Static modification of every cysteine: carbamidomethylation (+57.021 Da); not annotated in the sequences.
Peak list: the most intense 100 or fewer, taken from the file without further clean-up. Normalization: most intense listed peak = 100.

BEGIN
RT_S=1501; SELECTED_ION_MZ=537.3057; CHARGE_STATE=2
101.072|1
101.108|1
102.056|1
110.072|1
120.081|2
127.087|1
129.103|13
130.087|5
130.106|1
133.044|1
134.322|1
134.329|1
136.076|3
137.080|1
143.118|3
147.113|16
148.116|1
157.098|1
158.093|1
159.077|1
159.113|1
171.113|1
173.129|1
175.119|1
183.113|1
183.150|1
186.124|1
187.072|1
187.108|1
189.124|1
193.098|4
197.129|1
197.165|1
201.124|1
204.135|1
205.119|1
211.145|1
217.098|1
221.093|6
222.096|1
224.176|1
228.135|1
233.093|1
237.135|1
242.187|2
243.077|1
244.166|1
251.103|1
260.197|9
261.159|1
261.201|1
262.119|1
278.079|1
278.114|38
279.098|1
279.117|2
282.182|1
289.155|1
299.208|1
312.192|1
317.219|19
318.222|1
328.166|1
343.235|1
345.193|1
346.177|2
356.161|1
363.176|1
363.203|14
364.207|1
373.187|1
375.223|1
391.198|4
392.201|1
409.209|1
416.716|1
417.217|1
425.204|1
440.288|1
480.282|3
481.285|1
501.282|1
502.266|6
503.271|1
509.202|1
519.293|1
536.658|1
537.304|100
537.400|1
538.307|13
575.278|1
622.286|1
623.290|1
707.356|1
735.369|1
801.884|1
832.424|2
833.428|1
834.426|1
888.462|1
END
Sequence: KIPLISCDK
Probability correct: 99%
PTMs: only the fixed ones
Elemental formula: C47H84N12O14S
Theoretical neutral mass: 1072.5951 Da
Explained intensity: 48%
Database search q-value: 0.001
Precursor neutral mass: 1072.597 Da
Stretches of unproven order: K1-I2, S6-D8
Fragment matches:
537.304  precursor^2
147.113  y1
129.103  y1-H2O
130.087  y1-NH3
832.424  y7
242.187  b2
833.428  y7+i
622.286  y5
416.716  y7^2
509.202  y4
101.108  a1
130.106  y1-H2O+i
148.116  y1+i
735.369  y6
133.044  immonium C(cam)
623.290  y5+i
224.176  b2-H2O
417.217  y7^2+i
834.426  y7+2i

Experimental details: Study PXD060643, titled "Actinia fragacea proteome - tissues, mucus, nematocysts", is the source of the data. The sample is from Actinia fragacea. Experimental condition: extract: SDT buffer protein extract, trypsin digest. Protease: trypsin. Data were collected with HCD fragmentation on Q Exactive HF.